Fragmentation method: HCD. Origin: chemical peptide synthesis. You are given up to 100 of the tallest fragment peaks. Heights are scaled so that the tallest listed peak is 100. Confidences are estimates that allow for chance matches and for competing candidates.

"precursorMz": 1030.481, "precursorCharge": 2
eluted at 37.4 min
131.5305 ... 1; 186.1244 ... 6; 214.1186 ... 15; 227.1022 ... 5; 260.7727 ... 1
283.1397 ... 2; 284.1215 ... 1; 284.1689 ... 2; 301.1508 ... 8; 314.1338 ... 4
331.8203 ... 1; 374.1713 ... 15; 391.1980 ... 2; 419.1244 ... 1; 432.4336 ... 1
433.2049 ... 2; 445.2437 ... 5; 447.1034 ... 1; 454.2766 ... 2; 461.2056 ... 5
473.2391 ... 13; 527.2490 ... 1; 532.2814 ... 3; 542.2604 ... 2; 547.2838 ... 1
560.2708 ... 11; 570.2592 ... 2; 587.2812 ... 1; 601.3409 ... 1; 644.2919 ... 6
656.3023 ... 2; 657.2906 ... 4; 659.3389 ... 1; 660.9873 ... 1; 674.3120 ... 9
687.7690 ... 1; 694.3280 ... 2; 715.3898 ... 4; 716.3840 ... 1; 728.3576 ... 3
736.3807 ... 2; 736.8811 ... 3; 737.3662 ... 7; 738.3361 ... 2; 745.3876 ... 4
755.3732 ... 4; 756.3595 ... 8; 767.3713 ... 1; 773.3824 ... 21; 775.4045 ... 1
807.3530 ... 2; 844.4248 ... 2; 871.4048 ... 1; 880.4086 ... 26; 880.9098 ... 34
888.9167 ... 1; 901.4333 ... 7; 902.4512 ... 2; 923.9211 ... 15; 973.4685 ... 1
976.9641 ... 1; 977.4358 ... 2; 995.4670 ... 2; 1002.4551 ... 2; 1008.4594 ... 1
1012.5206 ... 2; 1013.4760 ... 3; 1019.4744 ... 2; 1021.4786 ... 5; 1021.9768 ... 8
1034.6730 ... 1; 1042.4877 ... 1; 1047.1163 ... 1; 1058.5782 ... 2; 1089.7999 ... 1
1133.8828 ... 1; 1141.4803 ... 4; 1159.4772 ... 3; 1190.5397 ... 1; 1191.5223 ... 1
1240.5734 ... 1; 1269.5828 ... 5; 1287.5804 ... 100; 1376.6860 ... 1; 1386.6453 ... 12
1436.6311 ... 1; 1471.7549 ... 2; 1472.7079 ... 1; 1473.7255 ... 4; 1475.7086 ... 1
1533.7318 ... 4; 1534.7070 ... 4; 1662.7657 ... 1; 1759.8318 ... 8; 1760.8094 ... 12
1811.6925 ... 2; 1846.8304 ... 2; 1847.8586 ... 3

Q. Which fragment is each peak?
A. {"284.17": "y2", "454.28": "y4", "601.34": "y5", "715.39": "y7", "844.42": "y8", "1190.54": "y11", "1287.58": "y12", "644.29": "y12 2+", "1386.65": "y13", "1533.73": "y14", "767.37": "y14 2+", "1662.77": "y15", "1759.83": "y16", "880.41": "y16 2+", "1846.83": "y17", "923.92": "y17 2+", "973.47": "y18 2+", "214.12": "b2", "301.15": "b3", "527.25": "b5", "674.31": "b6", "773.38": "b7", "1013.48": "y10-NH3", "1269.58": "y12-H2O", "871.40": "y16-H2O 2+", "283.14": "b3-H2O", "284.12": "b3-NH3", "656.30": "b6-H2O", "657.29": "b6-NH3", "755.37": "b7-H2O", "756.36": "b7-NH3", "1141.48": "b10-H2O", "186.12": "a2", "745.39": "a7", "1021.48": "precursor-H2O 2+", "1021.98": "precursor-NH3 2+", "227.10": "int. PE", "314.13": "int. SPE", "374.17": "int. PEF", "461.21": "int. SPEF", "473.24": "int. PEFV", "880.91": "y16 2+ isotope"}

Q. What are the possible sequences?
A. NVSPEFVPC[+57.0215]EGEGGFGLHK
Confidence: very strong